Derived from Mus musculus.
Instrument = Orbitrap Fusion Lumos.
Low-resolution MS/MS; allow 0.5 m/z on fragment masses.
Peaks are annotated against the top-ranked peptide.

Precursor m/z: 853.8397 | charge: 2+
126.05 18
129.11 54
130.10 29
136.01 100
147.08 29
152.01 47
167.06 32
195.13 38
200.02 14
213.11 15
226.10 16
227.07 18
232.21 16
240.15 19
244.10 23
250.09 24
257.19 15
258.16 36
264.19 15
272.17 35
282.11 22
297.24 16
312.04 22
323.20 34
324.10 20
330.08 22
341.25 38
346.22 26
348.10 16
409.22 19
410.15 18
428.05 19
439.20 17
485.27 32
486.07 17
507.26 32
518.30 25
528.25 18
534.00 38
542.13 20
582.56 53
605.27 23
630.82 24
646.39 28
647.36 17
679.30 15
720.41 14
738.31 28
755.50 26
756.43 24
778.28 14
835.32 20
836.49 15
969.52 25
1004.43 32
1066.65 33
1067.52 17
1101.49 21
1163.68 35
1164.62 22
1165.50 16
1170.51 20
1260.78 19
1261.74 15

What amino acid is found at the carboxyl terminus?
Lysine [K].

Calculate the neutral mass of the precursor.
The m/z less the proton mass (1.00728), all multiplied by 2, is 1705.665 Da.

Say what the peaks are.
147.08 y1 +K | 346.22 y3 +AQ | 518.30 y5 +TA | 647.36 y6 +E | 778.28 y7 +M | 1004.43 y9 +PE | 258.16 b2 +KE | 439.20 b3 +T(+79.97) | 129.11 y1-H2O | 257.19 y2-H2O | 1170.51 y11-H3PO4 | 240.15 b2-H2O | 341.25 b3-H3PO4 | 605.27 b5-H3PO4

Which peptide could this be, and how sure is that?
KET(+79.97)PS(+79.97)PEMETAAQK - very high

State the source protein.
Unconventional myosin-IXb (Myo9b, Q9QY06), residues 1109 to 1122.

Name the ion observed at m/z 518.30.
That peak, m/z 518.30, is y5: the last 5 residues (TAAQK), charge 1+.

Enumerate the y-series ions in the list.
y1, y3, y5, y6, y7 and y9.